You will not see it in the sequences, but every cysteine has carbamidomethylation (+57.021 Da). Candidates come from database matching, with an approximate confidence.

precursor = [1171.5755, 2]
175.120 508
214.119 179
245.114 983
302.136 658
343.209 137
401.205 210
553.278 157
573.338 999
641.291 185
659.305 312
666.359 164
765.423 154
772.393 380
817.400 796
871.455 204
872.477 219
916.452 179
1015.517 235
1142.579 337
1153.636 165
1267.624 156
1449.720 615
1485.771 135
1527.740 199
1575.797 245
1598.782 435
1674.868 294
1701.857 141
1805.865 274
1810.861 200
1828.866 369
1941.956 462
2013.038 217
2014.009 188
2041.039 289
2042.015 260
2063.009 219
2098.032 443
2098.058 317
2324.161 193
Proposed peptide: AAAVTCSRPGAQPPYATELVGPE
How sure: fairly confident
Modifications: only the fixed ones
Monoisotopic mass: 2341.1372 Da
Bond coverage: 9 of 22
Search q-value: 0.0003
Measured neutral mass: 2341.136 Da
Residues the ladder does not order: V4-R8, P9-P13, P14-Y15, T17-E18, P22-E23
Peak labels:
175.120 508 <?>
214.119 179 <b3>
245.114 983 <y2>
302.136 658 <y3>
343.209 137 <?>
401.205 210 <y4>
553.278 157 <?>
573.338 999 <?>
641.291 185 <?>
659.305 312 <int. PPYATE>
666.359 164 <?>
765.423 154 <?>
772.393 380 <?>
817.400 796 <b8>
871.455 204 <?>
872.477 219 <?>
916.452 179 <?>
1015.517 235 <?>
1142.579 337 <?>
1153.636 165 <?>
1267.624 156 <b13>
1449.720 615 <?>
1485.771 135 <?>
1527.740 199 <b15>
1575.797 245 <?>
1598.782 435 <b16>
1674.868 294 <?>
1701.857 141 <?>
1805.865 274 <?>
1810.861 200 <b18-H2O>
1828.866 369 <b18>
1941.956 462 <b19>
2013.038 217 <a20>
2014.009 188 <?>
2041.039 289 <b20>
2042.015 260 <?>
2063.009 219 <?>
2098.032 443 <b21>
2098.058 317 <?>
2324.161 193 <?>

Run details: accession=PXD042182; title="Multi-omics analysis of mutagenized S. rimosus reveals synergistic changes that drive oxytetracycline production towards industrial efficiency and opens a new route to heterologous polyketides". Taxon: Streptomyces rimosus subsp. rimosus. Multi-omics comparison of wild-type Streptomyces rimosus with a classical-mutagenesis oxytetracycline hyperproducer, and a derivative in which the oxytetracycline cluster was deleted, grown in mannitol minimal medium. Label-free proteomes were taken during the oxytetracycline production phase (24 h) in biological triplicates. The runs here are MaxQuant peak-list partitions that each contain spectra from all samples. Experimental condition: material: cells. The protein sample was treated with trypsin for digestion. MS instrument: Q Exactive HF. The software merged each recognised isotope cluster into one peak at charge 1.